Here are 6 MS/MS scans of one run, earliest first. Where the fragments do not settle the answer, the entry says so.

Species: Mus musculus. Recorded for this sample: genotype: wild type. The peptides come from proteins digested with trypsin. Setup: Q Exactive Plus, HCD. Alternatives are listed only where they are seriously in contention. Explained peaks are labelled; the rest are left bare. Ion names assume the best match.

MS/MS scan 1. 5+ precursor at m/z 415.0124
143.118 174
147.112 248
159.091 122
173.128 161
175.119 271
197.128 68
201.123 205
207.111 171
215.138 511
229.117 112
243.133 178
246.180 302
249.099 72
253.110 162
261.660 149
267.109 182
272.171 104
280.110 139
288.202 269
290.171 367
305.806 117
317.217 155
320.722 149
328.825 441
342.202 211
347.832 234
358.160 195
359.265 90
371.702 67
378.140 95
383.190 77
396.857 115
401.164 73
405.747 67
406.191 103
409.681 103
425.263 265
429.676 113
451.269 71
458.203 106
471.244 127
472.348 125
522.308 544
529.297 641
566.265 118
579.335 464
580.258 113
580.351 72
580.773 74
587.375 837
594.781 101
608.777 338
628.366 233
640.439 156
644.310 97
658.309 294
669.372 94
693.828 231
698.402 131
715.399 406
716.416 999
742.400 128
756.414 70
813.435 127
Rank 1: no confident match

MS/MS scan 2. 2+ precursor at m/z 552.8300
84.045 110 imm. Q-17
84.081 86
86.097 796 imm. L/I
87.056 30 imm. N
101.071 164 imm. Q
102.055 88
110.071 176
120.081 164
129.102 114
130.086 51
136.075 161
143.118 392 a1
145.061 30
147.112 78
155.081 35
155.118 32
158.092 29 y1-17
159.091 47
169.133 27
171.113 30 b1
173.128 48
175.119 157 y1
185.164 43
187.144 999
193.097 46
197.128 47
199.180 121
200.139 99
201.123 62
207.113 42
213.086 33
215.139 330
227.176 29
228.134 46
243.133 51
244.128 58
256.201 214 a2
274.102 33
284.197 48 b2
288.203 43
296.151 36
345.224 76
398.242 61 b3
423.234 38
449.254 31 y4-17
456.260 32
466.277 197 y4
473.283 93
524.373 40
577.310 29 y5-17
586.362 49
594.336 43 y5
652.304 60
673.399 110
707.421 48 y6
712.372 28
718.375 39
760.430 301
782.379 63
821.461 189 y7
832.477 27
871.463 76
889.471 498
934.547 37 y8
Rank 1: [Carbamidomethyl]-LLNIQPPPR - 90%
Matched intensity: 35%

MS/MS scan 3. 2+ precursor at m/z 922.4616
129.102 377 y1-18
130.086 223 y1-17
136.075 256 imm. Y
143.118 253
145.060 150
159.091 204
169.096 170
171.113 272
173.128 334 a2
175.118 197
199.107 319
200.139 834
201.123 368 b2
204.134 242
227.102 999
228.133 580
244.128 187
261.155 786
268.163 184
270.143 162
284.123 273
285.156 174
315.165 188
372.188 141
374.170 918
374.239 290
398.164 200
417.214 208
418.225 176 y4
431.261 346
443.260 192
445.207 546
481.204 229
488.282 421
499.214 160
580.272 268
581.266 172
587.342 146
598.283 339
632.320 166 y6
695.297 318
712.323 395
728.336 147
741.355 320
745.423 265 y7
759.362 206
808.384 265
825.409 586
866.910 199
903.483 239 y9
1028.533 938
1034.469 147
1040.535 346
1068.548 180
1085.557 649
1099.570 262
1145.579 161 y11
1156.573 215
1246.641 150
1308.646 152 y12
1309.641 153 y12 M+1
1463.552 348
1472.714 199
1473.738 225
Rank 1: TVTSFYNQSAIDVAAEK - 80%

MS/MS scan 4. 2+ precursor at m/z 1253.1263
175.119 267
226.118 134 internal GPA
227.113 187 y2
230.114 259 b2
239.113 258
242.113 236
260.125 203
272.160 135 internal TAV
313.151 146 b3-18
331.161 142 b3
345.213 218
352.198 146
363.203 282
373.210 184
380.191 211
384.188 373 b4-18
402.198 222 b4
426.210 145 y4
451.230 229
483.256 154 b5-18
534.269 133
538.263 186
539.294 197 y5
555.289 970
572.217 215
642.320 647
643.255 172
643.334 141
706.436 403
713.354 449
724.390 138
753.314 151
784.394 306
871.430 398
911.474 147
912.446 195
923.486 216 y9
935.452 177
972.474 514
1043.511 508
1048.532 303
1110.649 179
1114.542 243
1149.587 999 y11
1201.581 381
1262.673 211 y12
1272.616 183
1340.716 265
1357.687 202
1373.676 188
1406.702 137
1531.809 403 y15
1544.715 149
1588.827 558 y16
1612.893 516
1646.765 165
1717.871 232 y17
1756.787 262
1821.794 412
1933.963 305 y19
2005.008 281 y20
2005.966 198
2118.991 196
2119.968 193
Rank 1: TQTAVASEEGPATLPEAEALLAQHA - 99%
Matched intensity: 30%

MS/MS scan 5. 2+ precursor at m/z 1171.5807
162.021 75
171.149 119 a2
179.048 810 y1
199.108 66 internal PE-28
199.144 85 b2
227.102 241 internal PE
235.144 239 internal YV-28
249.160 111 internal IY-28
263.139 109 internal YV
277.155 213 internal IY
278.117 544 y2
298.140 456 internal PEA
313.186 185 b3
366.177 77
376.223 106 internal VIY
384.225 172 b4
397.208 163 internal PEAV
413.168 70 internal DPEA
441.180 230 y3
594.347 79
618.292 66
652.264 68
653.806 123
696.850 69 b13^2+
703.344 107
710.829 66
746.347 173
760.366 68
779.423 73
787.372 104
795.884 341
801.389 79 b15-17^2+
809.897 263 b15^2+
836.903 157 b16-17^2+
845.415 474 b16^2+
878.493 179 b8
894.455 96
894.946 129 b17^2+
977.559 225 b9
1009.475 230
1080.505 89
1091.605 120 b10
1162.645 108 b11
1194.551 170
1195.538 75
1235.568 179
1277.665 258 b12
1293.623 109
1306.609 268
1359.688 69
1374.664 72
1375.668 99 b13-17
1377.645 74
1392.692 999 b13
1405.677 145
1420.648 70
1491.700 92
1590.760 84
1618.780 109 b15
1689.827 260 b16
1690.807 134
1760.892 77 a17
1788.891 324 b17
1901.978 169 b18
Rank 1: VVNAPIFHVNADDPEAVIYVC[Carbamidomethyl] - 99%
Matched intensity: 70%

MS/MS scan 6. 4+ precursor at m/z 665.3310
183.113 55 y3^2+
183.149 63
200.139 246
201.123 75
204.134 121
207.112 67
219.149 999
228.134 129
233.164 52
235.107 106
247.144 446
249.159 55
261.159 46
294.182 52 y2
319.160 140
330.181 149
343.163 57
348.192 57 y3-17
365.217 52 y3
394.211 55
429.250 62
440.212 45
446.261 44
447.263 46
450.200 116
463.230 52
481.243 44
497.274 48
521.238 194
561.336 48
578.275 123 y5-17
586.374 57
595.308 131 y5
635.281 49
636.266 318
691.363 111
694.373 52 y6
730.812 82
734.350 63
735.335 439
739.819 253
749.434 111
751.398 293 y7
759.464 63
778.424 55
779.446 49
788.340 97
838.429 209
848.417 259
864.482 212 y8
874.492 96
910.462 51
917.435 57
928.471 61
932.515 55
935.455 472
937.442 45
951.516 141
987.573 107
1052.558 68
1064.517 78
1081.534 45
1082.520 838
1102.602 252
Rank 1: ASSWWTHVEMGPPDPILGVTEAFK isolated at M+3 - 90%
Matched intensity: 11%